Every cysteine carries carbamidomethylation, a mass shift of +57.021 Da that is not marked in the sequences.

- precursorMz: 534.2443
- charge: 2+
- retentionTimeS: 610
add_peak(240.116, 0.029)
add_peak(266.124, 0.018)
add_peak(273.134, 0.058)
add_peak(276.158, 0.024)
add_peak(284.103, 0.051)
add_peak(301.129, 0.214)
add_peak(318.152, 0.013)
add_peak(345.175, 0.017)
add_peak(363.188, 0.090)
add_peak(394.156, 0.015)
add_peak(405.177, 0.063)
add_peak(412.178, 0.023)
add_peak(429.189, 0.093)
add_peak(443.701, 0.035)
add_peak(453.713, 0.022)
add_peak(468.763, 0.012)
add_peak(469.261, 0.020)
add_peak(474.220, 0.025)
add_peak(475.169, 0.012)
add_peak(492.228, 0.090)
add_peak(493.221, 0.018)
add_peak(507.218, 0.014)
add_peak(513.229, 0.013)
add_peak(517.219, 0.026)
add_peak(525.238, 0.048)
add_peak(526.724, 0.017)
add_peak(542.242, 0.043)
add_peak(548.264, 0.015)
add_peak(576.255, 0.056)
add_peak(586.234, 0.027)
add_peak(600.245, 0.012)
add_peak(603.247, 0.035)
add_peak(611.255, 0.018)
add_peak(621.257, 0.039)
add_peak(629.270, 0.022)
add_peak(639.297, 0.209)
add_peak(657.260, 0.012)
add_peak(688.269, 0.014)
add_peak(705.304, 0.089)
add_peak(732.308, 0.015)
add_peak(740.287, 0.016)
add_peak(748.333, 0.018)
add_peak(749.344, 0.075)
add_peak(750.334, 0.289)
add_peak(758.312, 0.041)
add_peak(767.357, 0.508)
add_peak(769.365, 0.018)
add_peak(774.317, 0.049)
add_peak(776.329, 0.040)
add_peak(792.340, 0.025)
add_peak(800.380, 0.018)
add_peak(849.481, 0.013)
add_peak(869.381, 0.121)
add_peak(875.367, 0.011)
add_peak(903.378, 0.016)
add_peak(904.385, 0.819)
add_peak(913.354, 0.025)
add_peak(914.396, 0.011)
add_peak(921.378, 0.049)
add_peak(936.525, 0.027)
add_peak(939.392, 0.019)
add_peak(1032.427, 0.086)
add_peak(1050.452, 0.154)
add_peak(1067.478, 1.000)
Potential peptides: {"YHQFESEK": 0.99}
Modified residues: none; Calculated monoisotopic mass: 1066.4720 Da; Mass error: +1.9 ppm; Share of listed intensity explained: 62%; Backbone bonds with an ion: 6 of 7; Precursor neutral mass: 1066.474 Da; Order not shown by the fragments: Y1-H2
Annotated peaks: prec at 1067.478, y6 at 767.357, y6-NH3 at 750.334, b2 at 301.129, y5 at 639.297, b3 at 429.189, y4 at 492.228, y3 at 363.188, b5 at 705.304, y6-H2O at 749.344, int(QFE) at 405.177, a2 at 273.134, b4 at 576.255, b6-H2O at 774.317, b7 at 921.378, prec-H2O++ at 525.238, y7-H2O++ at 443.701, y4-H2O at 474.220, b6 at 792.340, y2 at 276.158, int(HQ) at 266.124, y3-H2O at 345.175, b7-H2O at 903.378, a4 at 548.264, b5-NH3 at 688.269

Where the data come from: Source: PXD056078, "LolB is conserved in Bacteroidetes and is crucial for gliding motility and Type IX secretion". Sample species: Flavobacterium johnsoniae. The peptides come from proteins digested with trypsin. The spectra were recorded on timsTOF Pro.